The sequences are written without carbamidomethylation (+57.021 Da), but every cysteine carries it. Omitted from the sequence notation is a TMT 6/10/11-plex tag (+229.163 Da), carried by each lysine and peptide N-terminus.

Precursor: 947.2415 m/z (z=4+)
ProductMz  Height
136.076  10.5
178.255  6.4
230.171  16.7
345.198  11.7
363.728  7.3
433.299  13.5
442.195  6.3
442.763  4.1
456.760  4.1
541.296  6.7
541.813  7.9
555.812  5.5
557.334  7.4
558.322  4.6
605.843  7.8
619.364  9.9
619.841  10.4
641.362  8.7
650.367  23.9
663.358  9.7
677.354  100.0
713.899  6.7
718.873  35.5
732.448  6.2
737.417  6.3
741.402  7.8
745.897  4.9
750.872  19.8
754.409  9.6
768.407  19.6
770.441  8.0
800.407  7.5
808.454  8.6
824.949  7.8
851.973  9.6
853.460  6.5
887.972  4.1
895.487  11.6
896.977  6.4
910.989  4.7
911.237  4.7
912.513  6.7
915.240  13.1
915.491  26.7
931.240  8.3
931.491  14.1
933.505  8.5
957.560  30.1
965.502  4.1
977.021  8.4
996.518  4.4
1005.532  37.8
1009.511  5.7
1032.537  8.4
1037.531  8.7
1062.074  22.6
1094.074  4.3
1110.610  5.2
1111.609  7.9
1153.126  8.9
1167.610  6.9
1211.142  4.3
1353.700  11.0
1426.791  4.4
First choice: DGRPVASPTQDM[Oxidation]VLGSYYLTM[Oxidation]ERPGALGEGK (confidence 0.99)
Modified residues: oxidation on M12 and oxidation on M21
Elemental formula: C158[13C]8H267N41[15N]2O53S2
Calculated mass: 3784.9170 Da
Mass error: +5.3 ppm
Share of listed intensity explained: 60%
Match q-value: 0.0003
Residues whose order the peaks leave open: G2-R3, P4-S7, P8-T9, G15-S16, Y17-L19, T20-E22, P24-A26, G28-E29, G30-K31
Peak labels:
Y immonium: 136.076
intact tag: 230.171
b1: 345.198
y2: 433.299
int. PTQD: 442.195
b7 2+: 456.760
b3-NH3: 541.296
b9 2+: 555.812
y9 2+: 557.334
b3: 558.322
y4: 619.364
b10 2+: 619.841
b11 2+: 677.354
y12-CH4SO 2+: 713.899
y5: 732.448
b5-NH3: 737.417
y12 2+: 745.897
b12 2+: 750.872
b13 2+: 800.407
b6-NH3: 808.454
b7-NH3: 895.487
b7: 912.513
p-CH4SO 4+: 931.240
p-CH4SO 4+ iso1: 931.491
y15-CH4SO 2+: 933.505
y8: 957.560
y15 2+: 965.502
y17-CH4SO 2+: 1005.532
y17 2+: 1037.531
y18-CH4SO 2+: 1062.074
y18 2+: 1094.074
b9: 1110.610
b11: 1353.700
y12-CH4SO: 1426.791

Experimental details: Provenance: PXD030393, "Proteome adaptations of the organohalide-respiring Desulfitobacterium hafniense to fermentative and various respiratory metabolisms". The sample was sourced from Desulfitobacterium hafniense DCB-2. Experimental condition: strain: DCB-2; material: cells; extract: OFF-Gel peptide fraction; fraction: 03. The enzyme used for digestion was trypsin. The spectra come from Orbitrap Fusion Lumos, and fragmentation was by HCD.